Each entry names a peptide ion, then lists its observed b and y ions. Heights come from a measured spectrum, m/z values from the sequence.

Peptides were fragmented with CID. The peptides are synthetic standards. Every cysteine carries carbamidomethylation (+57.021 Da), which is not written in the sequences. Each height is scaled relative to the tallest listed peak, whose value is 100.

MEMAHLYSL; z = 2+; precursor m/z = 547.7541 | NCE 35
219.134 (42) [y2+]  261.090 (29) [b2+]  300.617 (1) [b5++]
352.192 (1) [y6++]  357.159 (1) [b6++]  382.197 (7) [y3+]
392.131 (5) [b3+]  417.713 (5) [y7++]  438.691 (6) [b7++]
463.168 (3) [b4+]  482.207 (59) [b8++]  482.234 (59) [y8++]
495.281 (6) [y4+]  600.227 (9) [b5+]  632.340 (8) [y5+]
703.377 (15) [y6+]  713.311 (18) [b6+]  834.418 (64) [y7+]
876.374 (100) [b7+]  963.406 (48) [b8+]  963.460 (48) [y8+]

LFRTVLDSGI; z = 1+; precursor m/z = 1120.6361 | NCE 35
391.182 (1) [y4+]  417.261 (2) [b3+]  504.266 (1) [y5+]
518.309 (1) [b4+]  603.335 (1) [y6+]  617.377 (1) [b5+]
704.383 (1) [y7+]  730.461 (4) [b6+]  845.488 (100) [b7+]
860.484 (2) [y8+]  932.520 (2) [b8+]  989.541 (4) [b9+]
1007.552 (25) [y9+]

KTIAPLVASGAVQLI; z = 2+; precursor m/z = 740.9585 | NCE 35
230.150 (1) [b2+]  245.186 (9) [y2+]  343.234 (6) [b3+]
362.242 (1) [b7++]  373.245 (13) [y3+]  414.271 (36) [b4+]
441.276 (1) [b9++]  472.313 (5) [y4+]  505.306 (6) [b11++]
511.324 (4) [b5+]  543.350 (2) [y5+]  554.840 (7) [b12++]
600.372 (7) [y6+]  618.869 (42) [b13++]  624.408 (15) [b6+]
675.411 (100) [b14++]  687.404 (25) [y7+]  723.476 (90) [b7+]
758.441 (42) [y8+]  794.513 (35) [b8+]  857.509 (9) [y9+]
881.545 (14) [b9+]  938.567 (7) [b10+]  970.593 (3) [y10+]
1009.604 (22) [b11+]  1067.646 (41) [y11+]  1108.672 (51) [b12+]
1138.683 (16) [y12+]  1236.731 (41) [b13+]  1251.767 (2) [y13+]
1349.815 (1) [b14+]  1352.815 (1) [y14+]

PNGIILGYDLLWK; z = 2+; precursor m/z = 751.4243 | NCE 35
212.103 (1) [b2+]  269.124 (10) [b3+]  333.192 (8) [y2+]
382.208 (24) [b4+]  419.229 (1) [y6++]  446.276 (4) [y3+]
495.293 (16) [b5+]  504.282 (1) [y8++]  559.360 (11) [y4+]
608.377 (35) [b6+]  617.366 (3) [y10++]  665.398 (4) [b7+]
674.387 (14) [y5+]  828.461 (4) [b8+]  837.451 (13) [y6+]
894.472 (100) [y7+]  943.488 (9) [b9+]  1007.556 (78) [y8+]
1056.572 (5) [b10+]  1120.640 (85) [y9+]  1169.656 (11) [b11+]
1233.724 (8) [y10+]  1290.746 (21) [y11+]  1355.736 (9) [b12+]
1404.789 (2) [y12+]

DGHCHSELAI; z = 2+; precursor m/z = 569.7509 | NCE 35
173.056 (1) [b2+]  203.139 (1) [y2+]  304.106 (1) [b5++]
310.115 (1) [b3+]  316.223 (1) [y3+]  335.182 (1) [y6++]
347.622 (1) [b6++]  412.143 (5) [b7++]  415.197 (1) [y7++]
468.685 (42) [b8++]  470.145 (3) [b4+]  483.727 (3) [y8++]
504.204 (100) [b9++]  512.237 (6) [y9++]  532.298 (4) [y5+]
607.204 (2) [b5+]  669.357 (1) [y6+]  694.236 (1) [b6+]
823.279 (5) [b7+]  829.387 (1) [y7+]  936.363 (7) [b8+]
966.446 (1) [y8+]  1007.400 (3) [b9+]  1023.468 (1) [y9+]

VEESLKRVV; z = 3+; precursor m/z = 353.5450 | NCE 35
118.086 (1) [y1+]  187.132 (1) [y3++]  217.155 (1) [y2+]
229.118 (4) [b2+]  251.179 (1) [y4++]  307.721 (1) [y5++]
343.690 (1) [b6++]  358.161 (1) [b3+]  373.256 (1) [y3+]
415.758 (26) [y7++]  421.740 (1) [b7++]  445.193 (1) [b4+]
471.274 (14) [b8++]  480.280 (100) [y8++]  501.351 (1) [y4+]
558.277 (1) [b5+]  614.435 (1) [y5+]  701.467 (1) [y6+]
842.473 (1) [b7+]